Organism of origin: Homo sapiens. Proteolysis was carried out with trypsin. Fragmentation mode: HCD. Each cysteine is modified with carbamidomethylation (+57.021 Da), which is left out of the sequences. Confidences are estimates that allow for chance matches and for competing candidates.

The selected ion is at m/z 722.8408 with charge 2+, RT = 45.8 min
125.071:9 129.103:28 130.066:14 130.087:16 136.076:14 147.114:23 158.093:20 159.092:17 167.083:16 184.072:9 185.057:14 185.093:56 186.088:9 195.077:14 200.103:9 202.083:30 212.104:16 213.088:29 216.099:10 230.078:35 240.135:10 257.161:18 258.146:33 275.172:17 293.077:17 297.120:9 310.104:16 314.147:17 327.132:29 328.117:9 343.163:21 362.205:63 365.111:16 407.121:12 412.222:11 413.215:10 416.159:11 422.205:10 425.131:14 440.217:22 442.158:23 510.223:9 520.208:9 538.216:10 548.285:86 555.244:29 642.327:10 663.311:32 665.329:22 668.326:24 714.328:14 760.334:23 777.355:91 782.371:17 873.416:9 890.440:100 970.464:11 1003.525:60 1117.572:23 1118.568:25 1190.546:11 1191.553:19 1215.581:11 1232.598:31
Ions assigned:
ion	m/z
y1-H2O+	129.10
y1-NH3+	130.09
y1+	147.11
immonium W	159.09
a2+	185.09
b2-H2O+	195.08
int(N(deam)N-CO)	202.08
b2+	213.09
int(SQ)	216.10
int(N(deam)N)	230.08
y2-H2O+	257.16
y2-NH3+	258.15
y2+	275.17
b3-H2O+	310.10
int(PN(deam)N)	327.13
b3+	328.12
int(N(deam)NL)	343.16
y3+	362.21
int(NDW)	416.16
b4-NH3+	425.13
int(PN(deam)NL)	440.22
b4+	442.16
b5-NH3+	538.22
y4+	548.29
b5+	555.24
y5+	663.31
y11++	665.33
b6+	668.33
p-NH3++	714.33
y6-NH3+	760.33
y6+	777.36
b7+	782.37
y7-NH3+	873.42
y7+	890.44
y8+	1003.53
y9+	1117.57
y9+ iso1	1118.57
y10+	1232.60
Sequence: DPN(deam)NLLNDWSQK 90%; or DPNN(deam)LLNDWSQK 5%
These differ only in where the modification sits.
Precursor mass error: +2.8 ppm
Explained intensity: 78%
Cleavages seen: 11 of 11
Protein's organism: Homo sapiens
Residues the ladder does not order: none